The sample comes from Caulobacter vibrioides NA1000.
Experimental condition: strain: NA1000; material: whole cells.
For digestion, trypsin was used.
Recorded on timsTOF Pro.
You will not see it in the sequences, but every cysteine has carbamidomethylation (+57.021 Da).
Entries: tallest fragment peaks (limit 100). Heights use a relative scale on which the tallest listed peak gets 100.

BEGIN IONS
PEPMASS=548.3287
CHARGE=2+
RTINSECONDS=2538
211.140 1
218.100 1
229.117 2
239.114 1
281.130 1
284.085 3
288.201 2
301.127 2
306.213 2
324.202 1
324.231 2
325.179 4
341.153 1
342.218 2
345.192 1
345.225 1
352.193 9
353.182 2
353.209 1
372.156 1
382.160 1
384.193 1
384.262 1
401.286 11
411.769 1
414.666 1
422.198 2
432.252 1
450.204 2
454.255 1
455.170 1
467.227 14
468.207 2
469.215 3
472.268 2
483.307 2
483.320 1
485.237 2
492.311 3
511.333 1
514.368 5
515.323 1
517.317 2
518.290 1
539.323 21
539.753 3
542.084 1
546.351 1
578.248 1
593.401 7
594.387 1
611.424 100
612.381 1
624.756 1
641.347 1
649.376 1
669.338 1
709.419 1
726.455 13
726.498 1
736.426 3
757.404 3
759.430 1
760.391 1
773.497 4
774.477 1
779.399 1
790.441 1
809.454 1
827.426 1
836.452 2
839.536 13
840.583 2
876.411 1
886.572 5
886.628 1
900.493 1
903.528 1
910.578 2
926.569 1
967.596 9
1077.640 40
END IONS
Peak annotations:
  288.201 y2
  401.286 y3
  514.368 y4
  611.424 y5
  306.213 y5²⁺
  726.455 y6
  839.536 y7
  910.578 y8
  967.596 y9
  485.237 b5
  384.262 y3-NH3
  594.387 y5-NH3
  709.419 y6-NH3
  239.114 b3-H2O
  352.193 b4-H2O
  353.182 b4-NH3
  467.227 b5-H2O
  468.207 b5-NH3
  790.441 b8-H2O
  903.528 b9-H2O
  539.323 precursor-H2O²⁺
  229.117 int. LD
  324.231 int. PLL
Putative peptide: QGALDPLLLR, probability 0.99
PTMs: none; Monoisotopic mass: 1094.6448 Da; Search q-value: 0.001; Protein match: Uroporphyrinogen decarboxylase (hemE, B8GW41); Protein positions: 289-298; Species: Caulobacter vibrioides; Neutral mass: 1094.643 Da; Cleavage: one end was not made by the enzyme